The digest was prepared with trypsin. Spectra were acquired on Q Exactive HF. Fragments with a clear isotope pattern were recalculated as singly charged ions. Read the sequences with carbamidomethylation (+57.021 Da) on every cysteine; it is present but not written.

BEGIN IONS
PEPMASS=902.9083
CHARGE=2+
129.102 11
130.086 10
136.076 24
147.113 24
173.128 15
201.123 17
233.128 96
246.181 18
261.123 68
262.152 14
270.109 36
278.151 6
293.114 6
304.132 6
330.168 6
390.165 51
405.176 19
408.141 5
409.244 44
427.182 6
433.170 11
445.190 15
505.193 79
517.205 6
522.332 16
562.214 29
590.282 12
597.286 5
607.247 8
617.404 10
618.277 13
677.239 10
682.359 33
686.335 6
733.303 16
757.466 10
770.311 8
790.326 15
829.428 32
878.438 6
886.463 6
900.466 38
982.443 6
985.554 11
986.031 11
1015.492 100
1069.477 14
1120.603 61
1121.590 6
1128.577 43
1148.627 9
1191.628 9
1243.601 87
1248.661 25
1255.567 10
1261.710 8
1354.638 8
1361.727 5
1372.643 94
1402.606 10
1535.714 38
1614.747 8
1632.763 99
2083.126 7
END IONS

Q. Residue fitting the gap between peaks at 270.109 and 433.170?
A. Here the gap is 163.061, a match for tyrosine (Y) with its residue mass of 163.063.

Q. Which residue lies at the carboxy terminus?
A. K, lysine.

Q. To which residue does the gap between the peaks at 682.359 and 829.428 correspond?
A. Subtraction gives 147.069, which matches the residue mass of phenylalanine (F) (147.068).

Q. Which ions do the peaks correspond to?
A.
147.11 y1 +K
246.18 y2 +V
409.24 y3 +Y
522.33 y4 +I
682.36 y5 +C
829.43 y6 +F
900.47 y7 +A
1015.49 y8 +D
1128.58 y9 +I
1243.60 y10 +D
1372.64 y11 +E
1535.71 y12 +Y
1632.76 y13 +P
270.11 b3 +GDP
433.17 b4 +Y
562.21 b5 +E
677.24 b6 +D
790.33 b7 +I
129.10 y1-H2O
130.09 y1-NH3
1354.64 y11-H2O
1614.75 y13-H2O
405.18 a4
233.13 int PY-CO
261.12 int PY
293.11 int YE
390.17 int PYE
408.14 int YED
505.19 int DPYE
618.28 int PYEDI
733.30 int PYEDID
136.08 Y immonium

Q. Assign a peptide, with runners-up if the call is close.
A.
* GDPYEDIDAFCIYVK: 99%

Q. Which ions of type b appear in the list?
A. b3, b4, b5, b6 and b7.

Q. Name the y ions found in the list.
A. y1, y2, y3, y4, y5, y6, y7, y8, y9, y10, y11, y12 and y13.

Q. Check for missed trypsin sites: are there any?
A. Zero.

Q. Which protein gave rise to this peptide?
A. GLABROUS1 enhancer-binding protein-like (GEBPL, Q9SB42), residues 165 to 179; it is shared, with other genes numbering 2.